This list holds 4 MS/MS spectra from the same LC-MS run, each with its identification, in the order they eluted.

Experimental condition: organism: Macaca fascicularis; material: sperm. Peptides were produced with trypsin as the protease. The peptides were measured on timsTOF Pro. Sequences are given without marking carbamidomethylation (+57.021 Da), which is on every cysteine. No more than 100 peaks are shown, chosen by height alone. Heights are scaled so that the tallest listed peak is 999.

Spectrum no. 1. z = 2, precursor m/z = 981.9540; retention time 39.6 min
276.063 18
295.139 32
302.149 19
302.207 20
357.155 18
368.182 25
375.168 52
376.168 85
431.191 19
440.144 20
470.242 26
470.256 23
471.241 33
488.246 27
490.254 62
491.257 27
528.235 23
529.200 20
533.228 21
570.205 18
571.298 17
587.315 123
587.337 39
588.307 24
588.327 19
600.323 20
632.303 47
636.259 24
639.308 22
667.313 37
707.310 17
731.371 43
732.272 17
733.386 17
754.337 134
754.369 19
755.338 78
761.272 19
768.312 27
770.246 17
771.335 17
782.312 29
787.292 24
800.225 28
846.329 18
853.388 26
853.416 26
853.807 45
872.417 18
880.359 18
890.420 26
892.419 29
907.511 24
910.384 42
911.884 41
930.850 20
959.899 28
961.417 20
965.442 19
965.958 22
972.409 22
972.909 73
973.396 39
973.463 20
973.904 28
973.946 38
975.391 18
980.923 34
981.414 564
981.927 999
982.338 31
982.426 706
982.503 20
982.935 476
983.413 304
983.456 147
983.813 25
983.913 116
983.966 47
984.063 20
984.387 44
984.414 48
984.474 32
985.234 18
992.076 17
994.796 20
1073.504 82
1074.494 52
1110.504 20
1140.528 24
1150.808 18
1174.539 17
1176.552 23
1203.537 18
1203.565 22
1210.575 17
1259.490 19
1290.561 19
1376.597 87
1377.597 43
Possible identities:
1. CITLVSSEGYVSSNYAGR 90%
Backbone bonds with an ion: 7 of 17 | Neutral mass: 1961.893 Da
Explained peaks: 357.16 b3-H2O, 375.17 b3, 470.24 b4-H2O, 488.25 b4, 528.24 y10-H2O²⁺, 587.32 b5, 667.31 y6, 754.34 y7, 755.34 y7+i, 853.42 y8, 872.42 b8-H2O, 890.42 b8, 973.46 precursor-NH3²⁺, 1073.50 y10, 1110.50 b10, 1376.60 y13, 1377.60 y13+i

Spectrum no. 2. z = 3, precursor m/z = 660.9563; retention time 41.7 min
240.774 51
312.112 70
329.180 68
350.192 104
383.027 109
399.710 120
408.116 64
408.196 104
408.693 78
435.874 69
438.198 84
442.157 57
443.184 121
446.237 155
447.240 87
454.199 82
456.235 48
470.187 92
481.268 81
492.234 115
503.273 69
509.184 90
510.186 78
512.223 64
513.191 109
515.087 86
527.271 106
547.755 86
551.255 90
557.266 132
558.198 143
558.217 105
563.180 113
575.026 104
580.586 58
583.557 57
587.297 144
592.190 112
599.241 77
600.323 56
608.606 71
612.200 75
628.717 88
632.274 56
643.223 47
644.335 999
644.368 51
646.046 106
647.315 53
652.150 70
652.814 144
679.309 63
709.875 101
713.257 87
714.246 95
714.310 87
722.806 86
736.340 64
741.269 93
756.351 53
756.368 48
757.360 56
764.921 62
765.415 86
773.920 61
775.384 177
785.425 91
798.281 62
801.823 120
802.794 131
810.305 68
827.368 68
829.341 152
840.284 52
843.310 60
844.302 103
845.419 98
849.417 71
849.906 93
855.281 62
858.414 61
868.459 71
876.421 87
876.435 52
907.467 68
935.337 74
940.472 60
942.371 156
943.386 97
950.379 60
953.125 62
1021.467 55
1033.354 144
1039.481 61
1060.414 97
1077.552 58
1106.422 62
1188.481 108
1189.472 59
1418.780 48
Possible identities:
1. VGYYETDNYTMPTPAMK 90%
Backbone bonds with an ion: 5 of 16 | Neutral mass: 1979.847 Da
Explained peaks: 446.24 y4, 447.24 y4+i, 644.34 y6, 757.36 y7-H2O, 775.38 y7, 858.41 y8-H2O, 876.44 y8, 942.37 b8, 1021.47 y9-H2O, 1039.48 y9, 1188.48 b10-H2O

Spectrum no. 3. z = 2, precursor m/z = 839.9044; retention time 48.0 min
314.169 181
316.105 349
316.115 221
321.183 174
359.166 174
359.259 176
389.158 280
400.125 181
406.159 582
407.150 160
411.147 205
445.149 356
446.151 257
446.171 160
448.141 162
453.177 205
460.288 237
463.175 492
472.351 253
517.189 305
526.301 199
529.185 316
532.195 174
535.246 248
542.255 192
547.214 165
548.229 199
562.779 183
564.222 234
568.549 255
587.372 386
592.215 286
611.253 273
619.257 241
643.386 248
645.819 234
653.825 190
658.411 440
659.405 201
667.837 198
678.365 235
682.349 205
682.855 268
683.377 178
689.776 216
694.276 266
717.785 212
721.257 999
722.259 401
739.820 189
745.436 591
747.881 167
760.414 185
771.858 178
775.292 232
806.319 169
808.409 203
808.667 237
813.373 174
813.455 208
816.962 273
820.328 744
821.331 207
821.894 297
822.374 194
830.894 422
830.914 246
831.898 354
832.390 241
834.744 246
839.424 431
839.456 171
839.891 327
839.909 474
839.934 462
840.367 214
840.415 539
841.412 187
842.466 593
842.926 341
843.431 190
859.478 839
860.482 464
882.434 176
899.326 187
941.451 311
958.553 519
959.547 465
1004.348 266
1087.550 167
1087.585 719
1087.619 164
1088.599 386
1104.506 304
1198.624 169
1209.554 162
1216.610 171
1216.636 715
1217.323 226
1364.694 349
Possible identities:
1. GEEFEEVNSADLVLK 99%
Backbone bonds with an ion: 10 of 14 | Neutral mass: 1677.794 Da
Explained peaks: 316.12 b3, 359.26 y3, 406.16 internal EEF, 463.18 b4, 472.35 y4, 564.22 a5, 587.37 y5, 592.22 b5, 658.41 y6, 682.35 y12²⁺, 682.86 y12²⁺+i, 721.26 b6, 722.26 b6+i, 745.44 y7, 820.33 b7, 821.33 b7+i, 830.91 precursor-H2O²⁺, 842.47 y8-NH3, 859.48 y8, 860.48 y8+i, 958.55 y9, 1087.59 y10, 1198.62 y11-H2O, 1216.64 y11

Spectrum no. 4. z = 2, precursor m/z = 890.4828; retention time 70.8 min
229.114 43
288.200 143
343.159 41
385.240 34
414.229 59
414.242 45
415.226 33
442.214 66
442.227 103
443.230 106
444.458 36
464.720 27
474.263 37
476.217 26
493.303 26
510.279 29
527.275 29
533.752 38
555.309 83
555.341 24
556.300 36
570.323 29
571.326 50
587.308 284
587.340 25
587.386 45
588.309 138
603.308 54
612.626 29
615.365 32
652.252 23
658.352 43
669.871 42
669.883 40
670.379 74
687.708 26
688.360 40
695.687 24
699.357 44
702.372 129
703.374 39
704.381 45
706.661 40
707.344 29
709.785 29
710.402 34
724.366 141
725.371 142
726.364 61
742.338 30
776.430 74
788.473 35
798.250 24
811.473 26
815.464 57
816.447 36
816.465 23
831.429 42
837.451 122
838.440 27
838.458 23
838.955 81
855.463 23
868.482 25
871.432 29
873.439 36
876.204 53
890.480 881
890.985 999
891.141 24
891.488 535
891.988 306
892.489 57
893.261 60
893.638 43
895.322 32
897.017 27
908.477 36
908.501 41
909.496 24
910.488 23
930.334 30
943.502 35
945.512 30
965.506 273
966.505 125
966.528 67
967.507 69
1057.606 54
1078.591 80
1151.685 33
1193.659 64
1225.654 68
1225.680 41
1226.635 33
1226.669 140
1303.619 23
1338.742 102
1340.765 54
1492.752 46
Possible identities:
1. DINVIFLGALHPSDLR 99%
Backbone bonds with an ion: 11 of 15 | Neutral mass: 1778.951 Da
Explained peaks: 229.11 b2, 288.20 y2, 343.16 b3, 414.23 a4, 442.23 b4, 555.31 b5, 587.31 y5, 588.31 y5+i, 669.88 y12²⁺, 702.37 b6, 703.37 b6+i, 707.34 y6-NH3, 710.40 y13-H2O²⁺, 724.37 y6, 776.43 y14²⁺, 815.46 b7, 816.47 b7+i, 837.45 y7, 838.46 y7+i, 855.46 b8-NH3, 890.48 precursor²⁺, 890.99 precursor²⁺+i, 891.49 precursor²⁺+2i, 891.99 precursor²⁺+3i, 908.50 y8, 909.50 y8+i, 943.50 b9, 965.51 y9, 966.51 y9+i, 967.51 y9+2i, 1078.59 y10, 1193.66 b11, 1225.68 y11, 1338.74 y12, 1492.75 b14